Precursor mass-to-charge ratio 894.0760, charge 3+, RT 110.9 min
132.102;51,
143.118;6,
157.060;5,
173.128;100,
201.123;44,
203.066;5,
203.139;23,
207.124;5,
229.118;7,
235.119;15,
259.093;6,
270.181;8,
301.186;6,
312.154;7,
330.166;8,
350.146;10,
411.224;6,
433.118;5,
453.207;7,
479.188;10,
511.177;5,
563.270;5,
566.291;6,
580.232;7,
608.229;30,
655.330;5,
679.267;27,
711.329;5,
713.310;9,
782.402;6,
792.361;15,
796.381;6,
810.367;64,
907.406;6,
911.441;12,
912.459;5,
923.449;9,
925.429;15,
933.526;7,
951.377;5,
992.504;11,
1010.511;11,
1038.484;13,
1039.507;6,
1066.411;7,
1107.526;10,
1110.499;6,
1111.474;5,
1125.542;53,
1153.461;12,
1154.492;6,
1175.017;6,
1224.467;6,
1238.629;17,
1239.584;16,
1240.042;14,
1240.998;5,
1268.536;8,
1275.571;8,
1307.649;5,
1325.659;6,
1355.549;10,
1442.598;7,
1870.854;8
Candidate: SLEETLHTVDLSSDDDLPHDEEAL
Reliability: 0.99
Modified residues: none
Monoisotopic mass: 2679.2035 Da
Explained intensity: 78%
Source protein: Caveolae-associated protein 2 (CAVIN2, O95810)
Location: 192-215
Protein's organism: Homo sapiens
Termini: one end was not made by the enzyme
Stretches of unproven order: S1-L2, E4-T8, H19-D20
Assigned peaks: 132.10 (y1); 173.13 (a2); 201.12 (b2); 203.07 (internal SD); 203.14 (y2); 207.12 (internal PH-CO); 229.12 (internal DL); 235.12 (internal PH); 259.09 (internal EE); 312.15 (b3-H2O); 330.17 (b3); 350.15 (internal PHD); 433.12 (internal SDDD); 453.21 (internal HTVD); 479.19 (internal PHDE); 511.18 (internal HDEE); 563.27 (b10 2+); 608.23 (internal PHDEE); 655.33 (b6-H2O); 679.27 (internal PHDEEA); 713.31 (y6); 792.36 (y7-H2O); 810.37 (y7); 911.44 (b8); 923.45 (y8); 992.50 (b9-H2O); 1010.51 (b9); 1038.48 (y9); 1107.53 (b10-H2O); 1110.50 (b20 2+); 1125.54 (b10); 1175.02 (b21 2+); 1238.63 (b11); 1268.54 (y11); 1307.65 (b12-H2O); 1325.66 (b12); 1355.55 (y12); 1442.60 (y13); 1870.85 (b17)

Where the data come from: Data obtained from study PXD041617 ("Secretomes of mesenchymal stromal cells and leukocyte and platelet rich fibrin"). The sample comes from Homo sapiens. Conditions of this sample: material: L-PRF conditioned medium; extract: conditioned medium, 3 kDa ultrafiltration. The proteins were cleaved with trypsin. Instrument and fragmentation method: LTQ Orbitrap Elite, HCD.